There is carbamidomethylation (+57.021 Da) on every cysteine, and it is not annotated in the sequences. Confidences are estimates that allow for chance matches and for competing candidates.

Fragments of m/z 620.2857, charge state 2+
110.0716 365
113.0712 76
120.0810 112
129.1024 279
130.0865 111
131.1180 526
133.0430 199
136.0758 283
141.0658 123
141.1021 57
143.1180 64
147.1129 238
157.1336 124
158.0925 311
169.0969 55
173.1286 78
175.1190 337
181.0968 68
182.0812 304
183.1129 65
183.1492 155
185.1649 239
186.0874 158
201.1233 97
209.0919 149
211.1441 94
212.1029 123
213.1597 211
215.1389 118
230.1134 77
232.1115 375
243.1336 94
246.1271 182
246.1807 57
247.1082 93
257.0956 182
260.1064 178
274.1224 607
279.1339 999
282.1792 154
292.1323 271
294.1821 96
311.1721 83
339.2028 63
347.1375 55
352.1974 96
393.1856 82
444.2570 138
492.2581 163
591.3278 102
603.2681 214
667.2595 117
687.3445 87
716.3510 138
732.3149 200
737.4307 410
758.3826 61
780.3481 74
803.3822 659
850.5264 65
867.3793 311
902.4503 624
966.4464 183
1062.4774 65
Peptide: LCVSLCM[Oxidation]ANR
P(correct): 99%
Modified residues: oxidation on M7
Monoisotopic mass: 1238.5570 Da
Precursor error: -0.1 ppm
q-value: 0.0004
Order not fixed by the main ion series: L1-C2, C6-N9
Fragment ions:
- y1, 175.1190
- y5, 667.2595
- y6, 780.3481
- y7, 867.3793
- y8, 966.4464
- b2, 274.1224
- y1-17, 158.0925
- y5-64, 603.2681
- y6-64, 716.3510
- y7-64, 803.3822
- y8-64, 902.4503
- y9-64, 1062.4774
- a2, 246.1271
- Imm-C(cam), 133.0430

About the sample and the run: The study's record names Spodoptera frugiperda and Trichoplusia ni. Experimental condition: strain: Sf21; material: cells; extract: tryptic peptides, high pH reversed-phase prefractionated; method: MaxQuant Andromeda peak list, HCD FTMS. Digestion protease: trypsin. The software merged each recognised isotope cluster into one peak at charge 1.